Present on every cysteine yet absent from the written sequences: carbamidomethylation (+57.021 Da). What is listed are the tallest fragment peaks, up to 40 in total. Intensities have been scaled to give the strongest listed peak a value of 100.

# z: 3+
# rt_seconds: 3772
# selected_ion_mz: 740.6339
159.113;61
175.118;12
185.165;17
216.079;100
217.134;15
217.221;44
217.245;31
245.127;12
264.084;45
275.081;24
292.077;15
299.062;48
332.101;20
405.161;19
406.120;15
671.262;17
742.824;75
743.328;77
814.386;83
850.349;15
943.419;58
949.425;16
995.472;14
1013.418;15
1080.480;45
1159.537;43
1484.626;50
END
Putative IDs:
* CMNCGIPFCHEGTFYGGGR [good, 90%]
Monoisotopic mass: 2218.8805 Da; Mass error: -0.3 ppm; Bond coverage: 7 of 18; From protein: Glutamate synthase subunit beta (IGS65_006030, A0AAX1K0D5); Protein positions: 46-64; Observed mass: 2218.880 Da; Residues the ladder does not order: C1-M2, C4-I6, P7-C9, G12-G18
Matched peaks: 175.118: y1 +R; 814.386: y8; 943.419: y9 +E; 1080.480: y10 +H; 1484.626: y13 +PFC; 742.824: y13++; 292.077: b2 +CM; 406.120: b3 +N; 264.084: a2; 217.134: PF-CO internal; 245.127: PF internal; 275.081: NC internal; 332.101: NCG internal; 671.262: PFCHE internal; 743.328: y13++ 13C

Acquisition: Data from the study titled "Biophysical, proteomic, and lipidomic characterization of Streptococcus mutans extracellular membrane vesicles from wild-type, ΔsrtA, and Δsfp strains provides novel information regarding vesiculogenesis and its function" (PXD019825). Species of origin: Streptococcus mutans serotype C. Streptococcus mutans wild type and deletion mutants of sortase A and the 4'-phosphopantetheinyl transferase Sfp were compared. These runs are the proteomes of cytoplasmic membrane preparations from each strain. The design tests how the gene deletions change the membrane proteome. Conditions of this sample: material: cytoplasmic membrane; medium: Terleckyj defined medium; genotype: sfp deletion. Digestion: trypsin. For these measurements the instrument was Q Exactive HF.